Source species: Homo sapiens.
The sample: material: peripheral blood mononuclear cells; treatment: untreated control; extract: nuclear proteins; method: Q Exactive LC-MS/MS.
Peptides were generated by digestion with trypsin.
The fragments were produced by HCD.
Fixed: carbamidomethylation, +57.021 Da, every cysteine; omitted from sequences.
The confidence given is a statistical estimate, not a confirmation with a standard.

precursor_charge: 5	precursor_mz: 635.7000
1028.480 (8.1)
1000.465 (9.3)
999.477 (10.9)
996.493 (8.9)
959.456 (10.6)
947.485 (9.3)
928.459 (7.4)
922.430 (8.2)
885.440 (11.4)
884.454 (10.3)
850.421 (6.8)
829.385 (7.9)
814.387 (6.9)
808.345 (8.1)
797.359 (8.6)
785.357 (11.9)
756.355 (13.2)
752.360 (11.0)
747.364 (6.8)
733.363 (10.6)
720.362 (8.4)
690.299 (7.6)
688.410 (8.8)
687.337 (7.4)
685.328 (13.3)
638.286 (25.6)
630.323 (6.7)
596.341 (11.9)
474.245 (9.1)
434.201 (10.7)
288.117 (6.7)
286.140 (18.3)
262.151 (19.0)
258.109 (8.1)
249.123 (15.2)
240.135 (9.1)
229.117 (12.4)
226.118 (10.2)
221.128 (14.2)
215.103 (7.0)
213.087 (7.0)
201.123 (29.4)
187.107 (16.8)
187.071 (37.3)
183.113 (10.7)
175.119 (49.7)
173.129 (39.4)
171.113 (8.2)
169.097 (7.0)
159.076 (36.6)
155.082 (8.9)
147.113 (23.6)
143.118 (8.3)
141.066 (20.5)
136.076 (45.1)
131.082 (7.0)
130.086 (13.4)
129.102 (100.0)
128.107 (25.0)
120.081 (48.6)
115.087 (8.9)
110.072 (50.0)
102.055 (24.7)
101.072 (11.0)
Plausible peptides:
1. VTGEADVEFATHEDAVAAM[+15.9949]SKDKANMQHR (prob. 0.90)
Modified residues: oxidation on M19
Calculated mass: 3173.4506 Da
Precursor mass error: +4.1 ppm
Share of listed intensity explained: 36%
Source protein: Heterogeneous nuclear ribonucleoprotein H (HNRNPH1, P31943)
Residues: 327-355
Order not shown by the fragments: V1-T2, G3-H12, E13-V16, A17-K21, M26-H28
Peak annotations: 175.119 y1, 286.140 y4^2, 685.328 y5, 756.355 y6, 884.454 y7, 999.477 y8, 752.360 y13^2, 959.456 y17^2, 201.123 b2, 720.362 y13-64^2, 183.113 b2-18, 240.135 b3-18, 173.129 a2, 258.109 GEA internal, 288.117 TGE internal, 101.072 imm(Q), 102.055 imm(E), 110.072 imm(H), 120.081 imm(F)